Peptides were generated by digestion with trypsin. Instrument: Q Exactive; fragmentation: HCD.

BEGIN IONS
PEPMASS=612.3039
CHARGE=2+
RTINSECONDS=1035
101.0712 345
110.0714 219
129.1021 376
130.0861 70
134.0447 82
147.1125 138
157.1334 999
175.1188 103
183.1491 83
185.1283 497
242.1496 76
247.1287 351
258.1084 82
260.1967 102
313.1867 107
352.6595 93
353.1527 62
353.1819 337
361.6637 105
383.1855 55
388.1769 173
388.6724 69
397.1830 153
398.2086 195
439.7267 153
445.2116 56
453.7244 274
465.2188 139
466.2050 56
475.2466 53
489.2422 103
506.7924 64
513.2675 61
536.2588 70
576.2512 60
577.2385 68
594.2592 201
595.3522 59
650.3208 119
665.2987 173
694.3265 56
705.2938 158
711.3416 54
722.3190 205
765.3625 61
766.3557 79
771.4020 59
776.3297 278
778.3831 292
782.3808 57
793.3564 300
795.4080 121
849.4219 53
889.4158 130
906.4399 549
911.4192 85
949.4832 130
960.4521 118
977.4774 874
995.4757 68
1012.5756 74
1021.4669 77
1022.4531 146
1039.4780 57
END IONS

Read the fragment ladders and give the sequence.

The precursor ion (m/z 612.3039, charge 2+) has a neutral mass of 1222.593 Da.

y series, C-terminal residue first, counted from water plus a proton (19.018):
y1 134.0447: +115.0269 = D
y2 247.1287: +113.0840 = L/I
y? 711.3416: +464.2129 = a stretch that the mass alone does not identify
y? 782.3808: +71.0392 = A
y? 911.4192: +129.0384 = E
y? 1039.4780: +128.0588 = Q
Mass difference, last y ion to MH+: 184.12 = possibly A + L/I

Series: b; read from: N-terminus; start: a proton (1.007):
b2 185.1283: +184.1210 = possibly A + L/I
b3 313.1867: +128.0584 = Q
b5 513.2675: +200.0808 = possibly A + E
b6 650.3208: +137.0533 = H
b7 778.3831: +128.0623 = Q
b8 906.4399: +128.0568 = Q
b9 977.4774: +71.0375 = A
Spacing between the final b ion and MH+ minus water: 228.11 = possibly D + L/I, or E + V, or M + P

Combined: [gap 184.1210]QEAHQQALD. These steps give only the mass of each gap. L stands for leucine or isoleucine, which have the same mass.

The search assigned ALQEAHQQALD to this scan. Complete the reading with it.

184.1210: AL, 184.121 by calculation
Peptide mass: 1222.594 Da (calculated).

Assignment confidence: 0.99
Matched peaks:
101.0712	immonium Q
110.0714	immonium H
134.0447	y1
157.1334	a2
185.1283	b2
242.1496	LQ internal
247.1287	y2
258.1084	QE internal
313.1867	b3
445.2116	b8-NH3(2+)
453.7244	b8(2+)
465.2188	AHQQ internal
466.2050	QEAH internal
489.2422	b9(2+)
513.2675	b5
650.3208	b6
711.3416	y6
778.3831	b7
782.3808	y7
889.4158	b8-NH3
906.4399	b8
911.4192	y8
949.4832	a9
960.4521	b9-NH3
977.4774	b9
1021.4669	y9-H2O
1022.4531	y9-NH3
1039.4780	y9